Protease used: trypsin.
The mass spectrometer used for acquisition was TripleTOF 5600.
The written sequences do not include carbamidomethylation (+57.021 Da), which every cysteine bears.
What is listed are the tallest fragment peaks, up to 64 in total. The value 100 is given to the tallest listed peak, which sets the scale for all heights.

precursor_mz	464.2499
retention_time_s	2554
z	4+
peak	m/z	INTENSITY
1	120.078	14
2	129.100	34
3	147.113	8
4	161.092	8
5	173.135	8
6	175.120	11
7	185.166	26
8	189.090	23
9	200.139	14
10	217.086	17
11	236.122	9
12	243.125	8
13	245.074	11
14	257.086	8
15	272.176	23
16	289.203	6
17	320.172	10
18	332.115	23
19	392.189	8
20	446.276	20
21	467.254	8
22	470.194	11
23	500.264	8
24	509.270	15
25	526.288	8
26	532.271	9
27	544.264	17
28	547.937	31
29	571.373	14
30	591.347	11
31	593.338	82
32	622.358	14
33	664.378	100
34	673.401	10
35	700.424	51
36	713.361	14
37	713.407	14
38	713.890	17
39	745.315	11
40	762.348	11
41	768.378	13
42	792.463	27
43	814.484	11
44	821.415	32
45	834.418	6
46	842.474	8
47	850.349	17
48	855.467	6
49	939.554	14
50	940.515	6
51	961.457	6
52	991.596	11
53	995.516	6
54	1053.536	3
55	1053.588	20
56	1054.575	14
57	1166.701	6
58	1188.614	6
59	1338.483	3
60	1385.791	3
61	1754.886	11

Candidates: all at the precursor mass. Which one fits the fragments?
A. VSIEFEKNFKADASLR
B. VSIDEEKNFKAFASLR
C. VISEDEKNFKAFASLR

Result: C, VISEDEKNFKAFASLR. Match counts for b and y ions: 3 for A, 10 for B and 12 for C.

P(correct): 0.99
What each peak is: y6 = 664.378; y5 = 593.338; y14^2 = 821.415; y14^3 = 547.937; y7 = 792.463; a2 = 185.166; y4 = 446.276; y9 = 1053.588; b5 = 544.264; immonium F = 120.078; internal-KA = 200.139; y8 = 939.554; y1 = 175.120; y10^2 = 591.347; y15 = 1754.886